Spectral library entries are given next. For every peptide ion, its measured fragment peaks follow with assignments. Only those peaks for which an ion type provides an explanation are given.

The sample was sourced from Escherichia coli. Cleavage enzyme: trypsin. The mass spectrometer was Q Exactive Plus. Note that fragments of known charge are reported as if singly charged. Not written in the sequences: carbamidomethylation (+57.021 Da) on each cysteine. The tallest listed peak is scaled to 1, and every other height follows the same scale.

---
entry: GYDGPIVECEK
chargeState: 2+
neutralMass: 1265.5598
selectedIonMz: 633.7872
mz: [129.103,136.076,193.097,211.144,221.093,336.118,436.185,437.721,565.227,664.302,777.376,874.435,931.448,1046.480]
relInt: [0.07,0.30,1.00,0.04,0.34,0.09,0.09,0.07,0.20,0.36,0.09,0.39,0.36,0.58]
ion: ["y1-H2O","Imm-Y","a2","internal PI","b2","b3","y3","y7^2","y4","y5","y6","y7","y8","y9"]
Confidence: secure, 99%

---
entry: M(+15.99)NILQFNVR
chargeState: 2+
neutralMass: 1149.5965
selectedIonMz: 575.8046
mz: [101.071,120.081,175.119,262.085,347.173,375.169,535.297,663.357,776.443,889.522]
relInt: [0.09,0.36,0.25,0.60,0.15,0.60,0.26,0.62,1.00,0.19]
ion: ["Imm-Q","Imm-F","y1","b2","a3","b3","y4","y5","y6","y7"]
Confidence: secure, 99%

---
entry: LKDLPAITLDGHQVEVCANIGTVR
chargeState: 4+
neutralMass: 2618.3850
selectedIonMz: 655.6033
mz: [101.071,110.072,133.043,141.102,169.097,175.119,200.139,201.123,228.135,242.186,346.118,357.214,375.234,432.256,445.728,470.298,545.339,638.390,659.382,713.393,730.417,873.419,884.444,890.450,989.527,1402.763,1501.833,1630.881,1729.950,1851.896,1868.919,1889.966,1961.021,2075.056]
relInt: [0.04,0.03,0.19,0.03,0.10,0.09,0.08,0.03,0.03,0.04,0.06,0.03,0.06,1.00,0.03,0.04,0.24,0.13,0.37,0.09,0.29,0.07,0.03,0.11,0.06,0.23,0.21,0.84,0.43,0.11,0.09,0.19,0.07,0.25]
ion: ["Imm-Q","Imm-H","Imm-C(cam)","internal PA-CO","internal PA","y1","internal QV-CO","internal TV","internal QV","b2","internal CAN","b3","y3","y4","y8^2","b4","y5","b6","y6","y7-NH3","y7","y8-NH3","y16^2","y8","y9","b13","b14","b15","b16","y17-NH3","y17","b17","b18","b19"]
Confidence: secure, 98%

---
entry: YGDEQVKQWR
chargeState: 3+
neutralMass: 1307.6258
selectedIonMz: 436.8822
mz: [101.071,102.055,136.076,173.055,175.119,193.097,221.092,258.109,302.098,361.199,430.157,489.257,536.264,544.778,617.352,716.419,827.453,844.477,955.514,973.522,1145.569]
relInt: [0.02,0.03,0.84,0.04,0.05,0.02,0.02,0.03,0.03,0.06,0.03,0.14,0.02,0.11,0.20,0.13,0.07,0.05,0.12,0.16,1.00]
ion: ["Imm-Q","Imm-E","Imm-Y","internal GD","y1","a2","b2","internal EQ","internal GDE","y2","internal GDEQ","y3","y8-NH3^2","y8^2","y4","y5","y6-NH3","y6","y7-H2O","y7","y9"]
Confidence: secure, 99%